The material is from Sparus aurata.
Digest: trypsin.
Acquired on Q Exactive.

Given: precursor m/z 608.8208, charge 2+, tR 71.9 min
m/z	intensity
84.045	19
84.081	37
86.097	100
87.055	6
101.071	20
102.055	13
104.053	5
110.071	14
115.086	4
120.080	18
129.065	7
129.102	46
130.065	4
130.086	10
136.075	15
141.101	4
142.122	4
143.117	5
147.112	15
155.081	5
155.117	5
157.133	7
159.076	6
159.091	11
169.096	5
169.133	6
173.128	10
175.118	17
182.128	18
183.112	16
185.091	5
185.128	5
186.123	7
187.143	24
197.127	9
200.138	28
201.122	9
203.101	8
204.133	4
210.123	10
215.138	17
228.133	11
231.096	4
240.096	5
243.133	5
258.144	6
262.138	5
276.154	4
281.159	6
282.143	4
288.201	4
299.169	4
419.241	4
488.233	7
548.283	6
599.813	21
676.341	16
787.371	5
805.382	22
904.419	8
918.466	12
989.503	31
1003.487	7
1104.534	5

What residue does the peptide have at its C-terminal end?
Arginine, R.

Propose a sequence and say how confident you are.
QVALEQEMLR
Confidence: 99%

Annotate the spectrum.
{"86.097": "L/I immonium", "989.503": "y8+", "200.138": "a2+", "805.382": "y6+", "599.813": "precursor-H2O++", "101.071": "a1+", "84.045": "E-H2O immonium", "175.118": "y1+", "215.138": "int LE-CO", "676.341": "y5+", "102.055": "E immonium", "918.466": "y7+", "228.133": "b2+", "210.123": "b2-H2O+", "157.133": "int AL-CO", "281.159": "b3-H2O+", "548.283": "y4+", "104.053": "M immonium", "185.128": "int AL", "787.371": "y6-H2O+", "243.133": "int LE", "419.241": "y3+", "282.143": "b3-NH3+", "299.169": "b3+", "288.201": "y2+"}

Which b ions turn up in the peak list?
b2 and b3.

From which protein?
Trichohyalin-like (LOC115581325, A0A671U6P6), residues 991 to 1000 (other genes whose proteins hold it: 1).

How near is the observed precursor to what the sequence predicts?
The expected m/z is 608.8214, making the error -0.9 ppm.